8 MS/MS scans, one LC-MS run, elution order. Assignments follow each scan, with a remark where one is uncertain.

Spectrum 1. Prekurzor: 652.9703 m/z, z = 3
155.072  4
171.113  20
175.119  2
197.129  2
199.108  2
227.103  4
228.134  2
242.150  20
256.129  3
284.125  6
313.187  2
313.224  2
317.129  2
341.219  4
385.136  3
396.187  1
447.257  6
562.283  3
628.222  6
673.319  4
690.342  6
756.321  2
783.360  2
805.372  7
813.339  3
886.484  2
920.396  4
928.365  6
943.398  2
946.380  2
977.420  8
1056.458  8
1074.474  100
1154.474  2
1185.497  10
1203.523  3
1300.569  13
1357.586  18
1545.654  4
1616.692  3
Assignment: AVAVAGMGPEPGDDQDK[Carbamidomethyl]DK (low) or AVAVAGMGPEPGDDQDKD[Carbamidomethyl]K (very low) or AVAVAGMGPEPGDDQDKDK[Carbamidomethyl] (very low)
Fragment annotation, taking the likeliest candidate: b(2)+ (171.113), PE-CO internal (199.108), PE internal (227.103), VAG internal (228.134), b(3)+ (242.150), GPE internal (284.125), a(4)+ (313.224), AGMG internal (317.129), b(4)+ (341.219), PGDD internal (385.136), y(3)+ (447.257), y(4)+ (562.283), PGDDQD internal (628.222), y(5)-NH3+ (673.319), y(5)+ (690.342), y(6)+ (805.372), y(7)+ (920.396), y(8)+ (977.420), y(9)-H2O+ (1056.458), y(9)+ (1074.474), y(10)-H2O+ (1185.497), y(10)+ (1203.523), y(11)+ (1300.569), y(12)+ (1357.586), y(14)+ (1545.654), y(15)+ (1616.692)

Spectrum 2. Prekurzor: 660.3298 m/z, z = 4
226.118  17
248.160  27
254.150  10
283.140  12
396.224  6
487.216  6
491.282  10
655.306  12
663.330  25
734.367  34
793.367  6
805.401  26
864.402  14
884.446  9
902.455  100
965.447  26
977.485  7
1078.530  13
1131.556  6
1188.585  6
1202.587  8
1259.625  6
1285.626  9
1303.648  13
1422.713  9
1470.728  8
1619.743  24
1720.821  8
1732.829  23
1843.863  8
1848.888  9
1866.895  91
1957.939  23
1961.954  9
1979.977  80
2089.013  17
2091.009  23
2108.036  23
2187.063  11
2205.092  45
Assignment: ASLGPQLGAQGM[Carbamidomethyl]PPAMATPAAGDKDTK (very low) or [Carbamidomethyl]-ASLGPQLGAQGMPPAMATPAAGDKDTK (very low) or ASIGPQLGAQGM[Carbamidomethyl]PPAMATPAAGDKDTK (very low)
Fragment annotation, taking the likeliest candidate: y(2)+ (248.160), b(3)-H2O+ (254.150), GPQ internal (283.140), LGPQ internal (396.224), y(4)+ (491.282), y(6)+ (663.330), y(7)+ (734.367), y(8)+ (805.401), y(9)-H2O+ (884.446), y(9)+ (902.455), y(15)+ (1470.728), y(18)+ (1843.863)

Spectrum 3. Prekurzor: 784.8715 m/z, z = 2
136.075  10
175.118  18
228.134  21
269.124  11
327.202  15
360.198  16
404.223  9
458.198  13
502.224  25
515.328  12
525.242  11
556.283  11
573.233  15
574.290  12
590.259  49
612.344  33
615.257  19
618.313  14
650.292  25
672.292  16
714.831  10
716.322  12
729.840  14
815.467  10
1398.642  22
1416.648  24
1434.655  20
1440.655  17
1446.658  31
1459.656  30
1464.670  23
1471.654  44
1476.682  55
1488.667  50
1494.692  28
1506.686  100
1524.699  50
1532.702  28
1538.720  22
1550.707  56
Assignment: ERTDVDVSNLGIGR with a calcium ion in place of two protons (+37.947 Da) (unlocalised) (low)
Fragment annotation: y(1)+ (175.118), b(2)-NH3+ (269.124), b(4)+ (502.224), y(5)+ (515.328), y(6)-NH3+ (612.344), y(8)+ (815.467)

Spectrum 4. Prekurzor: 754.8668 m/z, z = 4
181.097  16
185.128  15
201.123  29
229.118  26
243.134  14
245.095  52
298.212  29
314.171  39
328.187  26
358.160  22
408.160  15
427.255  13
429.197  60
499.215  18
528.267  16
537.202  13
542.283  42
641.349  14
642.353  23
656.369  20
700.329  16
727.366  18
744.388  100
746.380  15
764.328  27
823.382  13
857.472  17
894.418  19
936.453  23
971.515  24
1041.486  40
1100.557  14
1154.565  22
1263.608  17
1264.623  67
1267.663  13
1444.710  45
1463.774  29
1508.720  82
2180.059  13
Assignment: not identified

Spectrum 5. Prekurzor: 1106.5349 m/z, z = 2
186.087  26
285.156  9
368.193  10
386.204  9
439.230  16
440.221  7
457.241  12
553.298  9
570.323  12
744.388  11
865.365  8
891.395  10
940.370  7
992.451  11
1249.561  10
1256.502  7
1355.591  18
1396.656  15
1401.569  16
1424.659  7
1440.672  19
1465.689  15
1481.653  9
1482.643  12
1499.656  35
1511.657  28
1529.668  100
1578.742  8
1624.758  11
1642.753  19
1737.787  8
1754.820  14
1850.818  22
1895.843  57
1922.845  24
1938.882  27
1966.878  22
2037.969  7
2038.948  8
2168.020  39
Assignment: ANVTALLPMYENLPSENAVK, carrying a calcium ion in place of two protons (+37.947 Da) at an undetermined site (fairly high)
From protein: Cytosol aminopeptidase domain-containing protein (g.27273, A0A1B6GLC1)
Fragment annotation: b(2)+ (186.087), b(3)+ (285.156), b(4)-H2O+ (368.193), b(4)+ (386.204), b(5)-H2O+ (439.230), b(5)-NH3+ (440.221), b(5)+ (457.241), b(6)-NH3+ (553.298), b(6)+ (570.323), y(7)+ (744.388), b(12)+ (1355.591), y(13)-H2O+ (1511.657), y(13)+ (1529.668), y(14)-H2O+ (1624.758), y(14)+ (1642.753), y(15)-H2O+ (1737.787), b(17)+ (1895.843), a(18)+ (1938.882), b(18)+ (1966.878)

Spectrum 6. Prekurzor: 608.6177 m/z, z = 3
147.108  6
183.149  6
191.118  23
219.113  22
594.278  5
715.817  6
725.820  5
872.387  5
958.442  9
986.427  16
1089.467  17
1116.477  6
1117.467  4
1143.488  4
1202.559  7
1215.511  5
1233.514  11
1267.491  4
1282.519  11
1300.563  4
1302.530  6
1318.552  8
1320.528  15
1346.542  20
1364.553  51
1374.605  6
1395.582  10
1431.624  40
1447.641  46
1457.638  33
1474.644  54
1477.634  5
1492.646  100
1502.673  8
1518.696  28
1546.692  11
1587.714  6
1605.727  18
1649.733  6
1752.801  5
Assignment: AFIPLYENMLSGTAMK with a calcium ion in place of two protons (+37.947 Da) (unlocalised) (fairly high)
From protein: Cytosol aminopeptidase (g.23098, A0A1B6G7K8)
Fragment annotation: a(2)+ (191.118), b(2)+ (219.113), b(7)+ (872.387), b(8)+ (986.427), a(9)+ (1089.467), b(9)+ (1117.467), y(11)+ (1282.519), b(11)-NH3+ (1300.563), b(12)+ (1374.605), y(12)+ (1395.582), b(13)-H2O+ (1457.638), y(13)-H2O+ (1474.644), y(13)+ (1492.646), a(14)+ (1518.696), b(14)+ (1546.692), y(14)-H2O+ (1587.714), y(14)+ (1605.727), y(15)+ (1752.801)

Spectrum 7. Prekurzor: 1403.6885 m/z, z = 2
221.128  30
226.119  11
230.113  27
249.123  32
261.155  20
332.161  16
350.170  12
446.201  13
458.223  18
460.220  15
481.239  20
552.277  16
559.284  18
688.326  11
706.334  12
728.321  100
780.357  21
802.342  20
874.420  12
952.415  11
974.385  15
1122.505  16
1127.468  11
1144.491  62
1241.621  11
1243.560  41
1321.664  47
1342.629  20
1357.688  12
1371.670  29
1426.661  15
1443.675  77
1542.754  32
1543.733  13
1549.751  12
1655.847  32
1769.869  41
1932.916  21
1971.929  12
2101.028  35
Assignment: TFTQLDPAYNLVTVVGLGDNNAGYNK + a sodium ion in place of a proton (+21.982 Da) (site open) (fairly high)
From protein: Cytosol aminopeptidase (g.25466, A0A1B6F785)
Fragment annotation: a(2)+ (221.128), TQ internal (230.113), b(2)+ (249.123), y(2)+ (261.155), b(3)-H2O+ (332.161), b(3)+ (350.170), PAYN internal (446.201), TQLD internal (458.223), b(4)-H2O+ (460.220), y(4)+ (481.239), y(5)+ (552.277), PAYNL internal (559.284), b(6)-H2O+ (688.326), b(6)+ (706.334), y(7)+ (780.357), b(8)+ (874.420), y(9)+ (974.385), y(11)-NH3+ (1127.468), y(11)+ (1144.491), y(12)+ (1243.560), y(13)+ (1342.629), y(14)-NH3+ (1426.661), y(14)+ (1443.675), y(15)+ (1542.754), y(16)+ (1655.847), y(17)+ (1769.869), y(18)+ (1932.916), y(20)+ (2101.028)

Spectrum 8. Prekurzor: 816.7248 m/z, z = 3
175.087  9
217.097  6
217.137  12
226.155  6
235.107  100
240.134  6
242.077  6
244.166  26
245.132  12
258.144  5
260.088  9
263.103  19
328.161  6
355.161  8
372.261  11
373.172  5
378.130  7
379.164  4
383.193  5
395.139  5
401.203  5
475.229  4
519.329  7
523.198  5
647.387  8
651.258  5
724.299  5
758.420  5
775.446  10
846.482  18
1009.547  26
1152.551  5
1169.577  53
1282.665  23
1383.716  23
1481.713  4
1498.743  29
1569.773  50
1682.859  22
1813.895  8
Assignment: DFN[Deamidated]GSLMLADTLC[Carbamidomethyl]YAQQFKPK (high)
From protein: Cytosol aminopeptidase (g.22067, A0A1B6F8M8) | Order not shown by the fragments: D1-F2, G4-L6, P20-K21
Fragment annotation: LM-CO internal (217.137), y(2)-H2O+ (226.155), a(2)+ (235.107), GSL-H2O internal (240.134), N[Deamidated]GS-H2O internal (242.077), y(2)+ (244.166), LM internal (245.132), GSL internal (258.144), N[Deamidated]GS internal (260.088), b(2)+ (263.103), AQQ internal (328.161), y(3)+ (372.261), N[Deamidated]GSL internal (373.172), b(3)+ (378.130), C[Carbamidomethyl]YA internal (395.139), LADT internal (401.203), AQQF internal (475.229), y(4)+ (519.329), C[Carbamidomethyl]YAQ internal (523.198), y(5)+ (647.387), y(6)-NH3+ (758.420), y(6)+ (775.446), y(7)+ (846.482), y(8)+ (1009.547), y(9)-NH3+ (1152.551), y(9)+ (1169.577), y(10)+ (1282.665), y(11)+ (1383.716), y(12)-NH3+ (1481.713), y(12)+ (1498.743), y(13)+ (1569.773), y(14)+ (1682.859), y(15)+ (1813.895)

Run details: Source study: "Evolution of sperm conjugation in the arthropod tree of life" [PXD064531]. Recorded for this sample: organism: Cuerna striata; material: spermatostyles (pooled from several males); extract: SDS-PAGE gel slice, in-gel tryptic digest; fraction: gel slice 3. Proteolytic enzyme: trypsin. Measured on Orbitrap Fusion Lumos.